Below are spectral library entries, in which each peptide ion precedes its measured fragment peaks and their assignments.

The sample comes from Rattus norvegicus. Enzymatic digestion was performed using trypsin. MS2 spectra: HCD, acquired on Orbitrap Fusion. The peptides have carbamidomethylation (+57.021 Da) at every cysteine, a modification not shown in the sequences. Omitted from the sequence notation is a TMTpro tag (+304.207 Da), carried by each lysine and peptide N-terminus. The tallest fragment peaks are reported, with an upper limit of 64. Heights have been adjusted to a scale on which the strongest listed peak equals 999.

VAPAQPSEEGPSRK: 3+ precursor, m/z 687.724
169.097 101 = internal AP
173.150 67
175.119 124
197.129 54
230.170 426
233.180 59
240.134 52 = internal APA
248.194 96
257.161 51
276.216 79
293.206 56
297.155 207 = internal PAQ
301.557 115
305.214 464 = whole tag
322.241 79
323.225 101
348.256 101
368.193 88 = internal APAQ
376.288 561 = a1
388.287 196
404.282 999 = b1
407.330 87
424.767 276 = y5^2+
451.319 412 = y1
475.320 856 = b2
519.273 53
538.352 63
636.353 52
643.409 132 = b4
645.852 94 = y9^2+
690.402 88
692.401 117
722.096 55
724.416 106
745.900 59
764.447 81
771.469 233 = b5
793.926 197 = y12^2+
815.432 52
829.446 107 = y13^2+
829.947 129 = y13^2+ iso1
831.502 88 = y5-17
848.527 253 = y5
858.393 53
951.459 54
952.018 114
953.020 182
977.569 80 = y6
1132.564 56
1135.575 57
1273.673 56 = y9-17
1290.695 413 = y9
1428.715 95
1429.720 103
1431.723 109
1483.738 53
1499.755 53
1500.757 61
1501.762 103
1503.767 57
1586.841 258 = y12
1657.875 97 = y13
1744.904 121
1748.908 155
Confidence in the match: very high, 99%

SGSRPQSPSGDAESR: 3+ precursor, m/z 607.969
157.097 27
157.109 27 = y1-18
158.092 142 = y1-17
175.119 234 = y1
202.118 37
226.118 98 = internal PQ
227.114 46
230.170 23
244.140 42 = y2-18
245.124 135 = y2-17
262.151 999 = y2
303.177 26
313.150 47 = internal PQS
346.704 46 = b4^2+
357.140 58 = internal PSGD
392.246 46 = b1
427.193 24
444.172 22
444.219 37 = y4-18
445.204 23 = y4-17
449.267 33 = b2
462.230 620 = y4
488.778 42
502.775 31 = b7^2+
532.264 23
536.299 37 = b3
537.284 26
553.326 41
599.828 25
634.278 44 = y6
647.378 26
669.283 30
675.374 162 = b4-17
680.841 303 = b11^2+
716.361 53 = b12^2+
721.311 49 = y7
755.367 22
766.885 60
780.882 61 = b13^2+
800.352 24 = y8-18
816.377 28
818.363 216 = y8
822.376 48
822.873 60
824.885 41
825.385 72
830.885 81
831.385 201
833.392 118
833.894 213
834.395 239
905.395 111 = y9
1016.427 25 = y10-17
1112.497 26 = y11-18
1130.505 176 = y11
1199.542 44
1200.539 86
1203.551 33
1204.552 44
1205.558 96
1372.629 25
1378.644 32
1400.618 39
1405.638 42
Confidence in the match: very high, 99%

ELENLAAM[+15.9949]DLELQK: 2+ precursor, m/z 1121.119
125.378 82
138.055 258
142.130 77
143.512 82
146.152 78
153.185 85
168.066 118
169.133 129
175.119 107
175.704 79
186.076 88
193.902 97
198.617 95
204.285 83
225.198 82
230.092 86
230.170 249
242.150 92 = internal LQ
260.005 92
260.660 92
305.214 342 = whole tag
323.224 126
386.137 105
388.288 227
406.262 219 = a1
418.298 113
434.257 999 = b1
451.320 992 = y1
482.155 114
519.345 136 = a2
537.168 82
547.341 425 = b2
562.352 178 = y2-17
573.593 90
579.378 381 = y2
605.461 106
648.389 100 = a3
649.388 109
676.383 319 = b3
692.461 328 = y3
713.528 92
730.137 297
730.179 285
790.426 752 = b4
810.395 95
860.452 113
866.476 113
875.515 219 = a5
903.509 275 = b5
934.591 210 = y5
974.548 448 = b6
1045.579 249 = b7
1049.612 194 = y6
1243.643 113 = b9-64
1336.422 118
1384.950 105
1496.028 105
1771.062 116
1825.573 108
2223.620 130
Confidence in the match: very high, 99%

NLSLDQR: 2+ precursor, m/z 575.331
154.061 26
157.108 47 = y1-18
158.092 96 = y1-17
173.128 20 = internal LS-28
175.119 331 = y1
201.123 19 = internal LS
225.135 19
226.119 26
227.102 17
229.119 12 = internal LD
230.170 68
232.140 15
232.177 12
233.180 29
244.092 17 = internal DQ
244.129 15
248.194 16
251.113 22
251.204 12
252.098 23
267.156 34
268.140 57
269.124 37
273.119 21
285.167 77 = y2-18
286.151 183 = y2-17
290.146 161
303.177 999 = y2
305.214 70 = whole tag
322.241 16
323.134 15
323.225 47
323.909 14
384.152 15
390.303 22
391.262 17 = a1
401.177 22 = y3-17
404.283 20
418.298 56
419.257 123 = b1
432.256 71
442.273 16
451.319 18
504.347 33 = a2
531.382 27
532.341 55 = b2
547.283 14
601.362 39 = b3-18
619.374 69 = b3
660.369 14
722.789 14
731.404 17 = y6
732.457 17 = b4
744.900 17
847.484 89 = b5
861.500 16
971.493 24
977.510 30
988.519 57
989.519 79
990.509 48
992.526 34
993.529 48
994.534 98
Confidence in the match: very high, 99%

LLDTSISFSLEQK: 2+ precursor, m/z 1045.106
120.081 55 = imm F
173.128 33 = internal SI-28
173.149 39
175.119 27
179.170 60
201.123 44 = internal SI
230.170 269
232.177 80
233.180 157
235.108 28 = internal SF
248.193 48
258.145 41
304.230 63
305.214 597 = whole tag
333.189 31
388.287 125
390.303 502 = a1
393.224 32
417.212 29
418.298 999 = b1
451.319 548 = y1
503.388 66 = a2
531.382 279 = b2
561.368 78 = y2-18
562.351 163 = y2-17
579.378 275 = y2
646.409 741 = b3
690.410 80 = y3-18
708.421 214 = y3
719.461 28 = a4
730.449 30
747.457 186 = b4
806.494 74 = a5
816.478 222 = b5-18
821.505 119 = y4
834.489 255 = b5
908.537 134 = y5
919.577 50 = a6
929.563 109 = b6-18
930.566 110 = b6-18 iso1
947.572 102 = b6
1016.594 100 = b7-18
1017.598 100 = b7-18 iso1
1034.605 95 = b7
1055.605 47 = y6
1056.609 63
1142.637 119 = y7
1143.639 157 = y7 iso1
1163.662 46 = b8-18
1164.667 87
1250.695 42 = b9-18
1251.697 68
1256.722 28
1268.706 30 = b9
1269.709 58
1343.759 39
1364.781 58
1444.800 52
1511.834 43
1639.886 28
1672.912 31
1930.069 59
1933.071 30
1935.093 53
Confidence in the match: very high, 99%